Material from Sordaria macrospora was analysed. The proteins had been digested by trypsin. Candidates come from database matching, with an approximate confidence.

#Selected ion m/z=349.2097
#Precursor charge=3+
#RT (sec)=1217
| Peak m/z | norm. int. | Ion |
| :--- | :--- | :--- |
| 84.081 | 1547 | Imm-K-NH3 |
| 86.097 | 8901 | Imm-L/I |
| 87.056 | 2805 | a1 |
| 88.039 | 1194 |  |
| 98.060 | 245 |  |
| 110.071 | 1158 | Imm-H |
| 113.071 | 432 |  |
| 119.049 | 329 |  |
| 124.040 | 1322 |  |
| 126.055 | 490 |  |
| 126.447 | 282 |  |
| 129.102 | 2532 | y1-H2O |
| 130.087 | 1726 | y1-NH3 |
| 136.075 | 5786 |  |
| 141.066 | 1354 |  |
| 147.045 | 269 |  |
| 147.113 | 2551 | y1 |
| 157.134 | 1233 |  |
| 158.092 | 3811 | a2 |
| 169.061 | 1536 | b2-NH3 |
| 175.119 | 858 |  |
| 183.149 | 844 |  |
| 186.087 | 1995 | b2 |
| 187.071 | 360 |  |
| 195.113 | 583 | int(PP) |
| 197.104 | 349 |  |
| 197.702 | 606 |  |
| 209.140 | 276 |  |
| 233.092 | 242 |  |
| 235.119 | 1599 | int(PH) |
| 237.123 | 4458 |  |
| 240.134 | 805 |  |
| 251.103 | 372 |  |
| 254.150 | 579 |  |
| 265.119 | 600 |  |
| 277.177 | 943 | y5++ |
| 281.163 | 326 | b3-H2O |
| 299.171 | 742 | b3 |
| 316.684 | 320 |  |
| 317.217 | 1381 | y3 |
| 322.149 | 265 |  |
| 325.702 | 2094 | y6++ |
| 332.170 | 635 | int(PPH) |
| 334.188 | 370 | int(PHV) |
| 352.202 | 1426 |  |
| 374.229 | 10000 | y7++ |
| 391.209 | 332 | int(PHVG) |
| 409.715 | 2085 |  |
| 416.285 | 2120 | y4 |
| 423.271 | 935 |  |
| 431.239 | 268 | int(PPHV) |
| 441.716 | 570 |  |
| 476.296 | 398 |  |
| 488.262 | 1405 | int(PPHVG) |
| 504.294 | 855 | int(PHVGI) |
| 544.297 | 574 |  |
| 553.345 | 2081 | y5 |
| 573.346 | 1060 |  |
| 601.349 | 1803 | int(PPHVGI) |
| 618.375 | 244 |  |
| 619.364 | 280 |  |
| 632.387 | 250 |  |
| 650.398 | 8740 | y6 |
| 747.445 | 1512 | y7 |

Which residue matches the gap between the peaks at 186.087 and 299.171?
With a residue mass of 113.084, leucine or isoleucine (L/I) matches the gap of 113.084.

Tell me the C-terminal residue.
K, lysine.

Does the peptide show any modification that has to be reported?
No modification to report.

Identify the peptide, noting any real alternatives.
NAIPPHVGIK
Match probability: 99%
Next best: -

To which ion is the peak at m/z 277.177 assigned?
At m/z 277.177 the ion is y5++, which denotes the last 5 residues (HVGIK), charge 2+.